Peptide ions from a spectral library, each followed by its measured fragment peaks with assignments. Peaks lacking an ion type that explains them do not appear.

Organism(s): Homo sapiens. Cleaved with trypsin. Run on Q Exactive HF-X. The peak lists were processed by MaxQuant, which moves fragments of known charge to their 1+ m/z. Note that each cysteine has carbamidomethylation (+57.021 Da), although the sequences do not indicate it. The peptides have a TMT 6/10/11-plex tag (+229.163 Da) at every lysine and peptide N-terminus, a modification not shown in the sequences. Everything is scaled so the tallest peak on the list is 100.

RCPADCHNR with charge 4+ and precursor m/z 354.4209
110.071  88 "imm(H)"
112.087  26 "imm(R-NH3)"
133.043  15 "imm(C(cam))"
158.093  21 "y1-NH3+"
175.119  68 "y1+"
213.615  26 "y3++"
272.136  21 "y2-NH3+"
273.656  15 "b2++"
289.163  57 "y2+"
426.221  18 "y3+"
529.276  24 "b2-NH3+"
829.420  100 "b5+"
Match confidence: firm

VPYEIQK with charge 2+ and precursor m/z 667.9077
136.076  4 "imm(Y)"
230.170  100 "whole tag"
301.243  41 "a1+"
329.238  41 "b1+"
376.275  21 "y1+"
390.166  9 "PYE internal"
504.334  14 "y2+"
617.418  10 "y3+"
718.396  4 "b4+"
746.460  7 "y4+"
909.524  5 "y5+"
1006.577  47 "y6+"
1334.803  35 "precursor+"
Match confidence: firm

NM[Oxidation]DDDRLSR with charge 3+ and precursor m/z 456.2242
112.087  6 "imm(R-NH3)"
158.093  4 "y1-NH3+"
175.119  17 "y1+"
230.170  10 "whole tag"
245.125  3 "y2-NH3+"
257.659  4 "y4-NH3++"
262.151  10 "y2+"
316.218  12 "a1+"
344.213  9 "b1+"
375.235  14 "y3+"
427.250  4 "b2-CH4SO+"
514.310  4 "y4-NH3+"
531.337  39 "y4+"
542.277  16 "b3-CH4SO+"
629.337  8 "y5-NH3+"
646.363  100 "y5+"
657.305  31 "b4-CH4SO+"
761.390  22 "y6+"
772.331  4 "b5-CH4SO+"
876.418  5 "y7+"
928.433  4 "b6-CH4SO+"
1366.651  7 "precursor+"
Match confidence: firm

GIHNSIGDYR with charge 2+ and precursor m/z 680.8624
110.071  4 "imm(H)"
112.087  2 "imm(R-NH3)"
136.076  6 "imm(Y)"
158.093  3 "y1-NH3+"
175.119  13 "y1+"
230.170  11 "whole tag"
252.109  2 "HN internal"
287.191  8 "b1+"
321.155  8 "y2-NH3+"
338.182  100 "y2+"
372.280  8 "a2+"
400.276  10 "b2+"
509.340  4 "a3+"
537.335  10 "b3+"
623.312  2 "y5+"
651.378  12 "b4+"
672.351  3 "precursor-NH3++"
710.346  3 "y6+"
720.398  5 "b5-H2O+"
738.410  15 "b5+"
823.496  2 "a6+"
824.390  4 "y7+"
851.493  2 "b6+"
908.517  2 "b7+"
961.447  6 "y8+"
1006.517  3 "b8-NH3+"
1023.542  28 "b8+"
1360.717  46 "precursor+"
Match confidence: firm

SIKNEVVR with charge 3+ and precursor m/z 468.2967
102.055  15 "imm(E)"
112.087  11 "imm(R-NH3)"
158.092  15 "y1-NH3+"
175.119  85 "y1+"
230.170  100 "whole tag"
373.256  10 "y3+"
430.286  9 "b2+"
451.297  9 "b4++"
787.544  14 "b3+"
1002.634  34 "a5+"
1030.629  90 "b5+"
Match confidence: firm